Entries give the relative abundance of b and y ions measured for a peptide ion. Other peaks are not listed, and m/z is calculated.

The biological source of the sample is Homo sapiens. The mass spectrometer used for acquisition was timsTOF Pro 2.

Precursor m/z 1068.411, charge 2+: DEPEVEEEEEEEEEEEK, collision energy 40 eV
(276.155 1.000) y2, (471.172 0.416) b4, (534.241 0.434) y4, (570.241 0.310) b5, (663.283 0.336) y5, (699.283 0.602) b6, (921.368 0.327) y7, (957.368 0.398) b8, (1050.411 0.434) y8, (1086.411 0.080) b9
(1179.453 0.407) y9, (1215.453 0.407) b10, (1308.496 0.389) y10, (1566.581 0.425) y12, (1602.581 0.310) b13

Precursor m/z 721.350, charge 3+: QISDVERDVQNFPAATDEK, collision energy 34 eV
(276.155 0.554) y2, (366.182 0.433) y7++, (414.714 0.529) b7++, (472.228 0.688) b8++, (492.230 0.408) y4, (563.267 0.217) y5, (634.304 0.363) y6, (642.813 0.350) b11++, (716.347 0.694) b12++, (731.357 0.567) y7
(745.865 0.427) y13++, (810.387 0.376) y14++, (859.921 0.484) y15++, (878.425 0.204) y8, (960.950 1.000) y17++, (992.468 0.299) y9, (1120.527 0.344) y10, (1284.618 0.236) b11

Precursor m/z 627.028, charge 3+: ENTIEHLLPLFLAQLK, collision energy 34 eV
(345.140 0.675) b3, (388.255 0.313) y3, (458.225 0.386) b4, (459.293 0.589) y4, (465.295 1.000) y8++, (521.837 0.258) y9++, (524.277 0.570) b9++, (572.377 0.282) y5, (587.267 0.184) b5, (646.908 0.374) y11++
(654.353 0.203) b11++, (719.445 0.368) y6, (724.326 0.313) b6, (810.443 0.135) b14++, (818.495 0.319) y14++, (832.529 0.368) y7, (837.410 0.196) b7, (866.985 0.405) b15++, (875.517 0.454) y15++, (929.582 0.675) y8
(950.494 0.350) b8, (1042.666 0.454) y9, (1155.750 0.325) y10

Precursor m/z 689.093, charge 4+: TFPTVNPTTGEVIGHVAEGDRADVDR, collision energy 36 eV
(366.193 0.533) y6++, (389.214 0.705) y3, (447.224 1.000) b4, (504.241 0.967) y4, (516.739 0.558) y9++, (552.257 0.582) y10++, (601.792 0.623) y11++, (660.335 0.377) b6, (670.321 0.533) y12++, (698.832 0.500) y13++
(731.379 0.394) y6, (755.374 0.967) y14++, (804.908 0.623) y15++, (869.429 0.541) y16++, (897.940 0.590) y17++, (903.428 0.353) y8, (948.464 0.303) y18++, (959.483 0.729) b9, (998.988 0.508) y19++, (1047.514 0.582) y20++
(1104.536 0.590) y21++, (1125.561 0.426) b22++, (1204.594 0.664) y23++, (1396.656 0.385) y13, (1509.740 0.148) y14

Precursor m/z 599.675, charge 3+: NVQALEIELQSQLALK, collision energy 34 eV
(260.197 0.707) y2, (331.234 0.649) y3, (342.177 1.000) b3, (394.237 0.126) y7++, (413.214 0.953) b4, (444.318 0.325) y4, (526.298 0.241) b5, (572.377 0.199) y5, (655.341 0.717) b6, (659.409 0.869) y6
(768.425 0.502) b7, (787.467 0.896) y7, (897.468 0.047) b8, (900.551 0.209) y8, (1029.594 0.120) y9, (1271.721 0.340) y11